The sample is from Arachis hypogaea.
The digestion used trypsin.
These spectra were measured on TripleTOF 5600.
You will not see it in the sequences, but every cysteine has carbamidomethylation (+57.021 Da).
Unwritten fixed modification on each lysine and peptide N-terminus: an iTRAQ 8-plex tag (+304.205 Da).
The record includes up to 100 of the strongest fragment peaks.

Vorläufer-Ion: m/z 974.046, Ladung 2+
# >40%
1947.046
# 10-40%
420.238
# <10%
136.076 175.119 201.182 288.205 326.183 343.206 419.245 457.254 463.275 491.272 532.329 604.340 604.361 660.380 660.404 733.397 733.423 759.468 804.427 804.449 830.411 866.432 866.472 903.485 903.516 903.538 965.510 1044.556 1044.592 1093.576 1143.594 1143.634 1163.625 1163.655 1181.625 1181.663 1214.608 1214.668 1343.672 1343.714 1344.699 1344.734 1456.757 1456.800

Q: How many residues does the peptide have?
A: A total of 15 residues.

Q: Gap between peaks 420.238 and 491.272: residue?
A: Spacing 71.034 -> alanine (A), residue mass 71.037.

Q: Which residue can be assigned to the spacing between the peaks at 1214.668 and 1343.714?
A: With a residue mass of 129.043, glutamate (E) matches the gap of 129.046.

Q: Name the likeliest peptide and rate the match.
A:
#1 DAIEAVTLMIENPAR, 0.99

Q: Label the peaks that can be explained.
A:
175.12,y1
326.18,y3-17
343.21,y3
420.24,b1
457.25,y4
463.28,a2
491.27,b2
604.36,b3
733.40,b4
804.45,b5
830.41,y7
903.52,b6
965.51,precursor-17(2+)
1044.56,y9
1143.63,y10
1214.67,y11
1343.71,y12
1456.80,y13

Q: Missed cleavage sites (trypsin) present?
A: There are none.